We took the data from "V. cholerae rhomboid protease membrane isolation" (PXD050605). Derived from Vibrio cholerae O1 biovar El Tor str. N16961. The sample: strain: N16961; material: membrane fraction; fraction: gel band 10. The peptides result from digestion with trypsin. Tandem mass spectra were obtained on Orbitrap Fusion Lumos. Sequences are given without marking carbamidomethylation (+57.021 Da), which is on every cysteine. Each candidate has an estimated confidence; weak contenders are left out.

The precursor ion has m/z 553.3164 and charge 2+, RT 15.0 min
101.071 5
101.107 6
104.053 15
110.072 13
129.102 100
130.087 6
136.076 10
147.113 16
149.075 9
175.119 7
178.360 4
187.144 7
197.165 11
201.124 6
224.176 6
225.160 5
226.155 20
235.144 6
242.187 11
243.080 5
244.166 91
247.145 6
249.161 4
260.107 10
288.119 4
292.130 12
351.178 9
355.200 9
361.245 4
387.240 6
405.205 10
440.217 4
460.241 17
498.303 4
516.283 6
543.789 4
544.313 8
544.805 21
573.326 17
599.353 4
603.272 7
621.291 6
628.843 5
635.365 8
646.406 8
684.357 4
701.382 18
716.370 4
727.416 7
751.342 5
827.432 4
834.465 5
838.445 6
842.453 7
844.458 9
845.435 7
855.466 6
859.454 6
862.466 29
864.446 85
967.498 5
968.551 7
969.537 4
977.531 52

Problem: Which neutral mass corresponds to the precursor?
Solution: M = (m/z − 1.00728) × 2 = 1104.618 Da.

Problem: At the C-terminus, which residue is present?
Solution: Lysine, i.e. K.

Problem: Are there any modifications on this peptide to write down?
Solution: No, none to report.

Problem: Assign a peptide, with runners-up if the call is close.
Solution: KLYQISEPK 0.99

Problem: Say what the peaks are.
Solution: 101.071 [Imm-Q]; 101.107 [a1]; 129.102 [y1-H2O]; 130.087 [y1-NH3]; 136.076 [Imm-Y]; 147.113 [y1]; 201.124 [int. IS]; 224.176 [b2-H2O]; 225.160 [b2-NH3]; 226.155 [y2-H2O]; 242.187 [b2]; 244.166 [y2]; 292.130 [int. YQ]; 355.200 [y3-H2O]; 387.240 [b3-H2O]; 460.241 [y4]; 516.283 [b4-NH3]; 544.313 [parent-H2O^2]; 544.805 [parent-NH3^2]; 573.326 [y5]; 684.357 [y6-NH3]; 701.382 [y6]; 844.458 [b7-H2O]; 845.435 [b7-NH3]; 862.466 [b7]; 864.446 [y7]; 977.531 [y8]
Likely co-fragmented peptide: MQAATGQLQQTHTLK [z=3] - 260.107 [b2]; 361.245 [y3]; 498.303 [y4]; 599.353 [y5]; 727.416 [y6]; 855.466 [y7]; 968.551 [y8]